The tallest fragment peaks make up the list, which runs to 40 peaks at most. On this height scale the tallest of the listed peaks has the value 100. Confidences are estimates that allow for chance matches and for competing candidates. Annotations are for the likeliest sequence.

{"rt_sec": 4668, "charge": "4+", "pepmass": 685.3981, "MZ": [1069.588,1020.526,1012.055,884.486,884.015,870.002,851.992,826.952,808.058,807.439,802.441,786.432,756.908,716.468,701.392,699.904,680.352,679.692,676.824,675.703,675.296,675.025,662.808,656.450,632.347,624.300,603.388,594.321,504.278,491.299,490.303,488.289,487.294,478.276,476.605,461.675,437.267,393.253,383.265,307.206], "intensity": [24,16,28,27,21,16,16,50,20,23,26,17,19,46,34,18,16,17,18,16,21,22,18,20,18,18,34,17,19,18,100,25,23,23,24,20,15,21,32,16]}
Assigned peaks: 393.253 is y3, 490.303 is y4, 603.388 is y5, 716.468 is y6, 487.294 is y8²⁺, 383.265 is b4, 701.392 is b12²⁺, 826.952 is b15²⁺, 1012.055 is b18²⁺, 675.025 is b18³⁺, 478.276 is y8-H2O²⁺, 807.439 is y14-H2O²⁺
Proposed peptide: GILVPEKLKEFM[Oxidation]PPGLQELIPFVK (fairly high)
Molecular formula: C131H212N28O33S; Mass error: +5.1 ppm; Backbone bonds with an ion: 8 of 23; Observed mass: 2737.563 Da

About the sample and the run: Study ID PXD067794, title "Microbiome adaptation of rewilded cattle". The origin of the sample is Bos taurus. Sample details: material: feces; setting: rewilded free-ranging herd, forest and coastal foraging; extract: microbial cell protein, in-gel tryptic digest. Enzyme: trypsin. Tandem mass spectra were obtained on timsTOF Pro.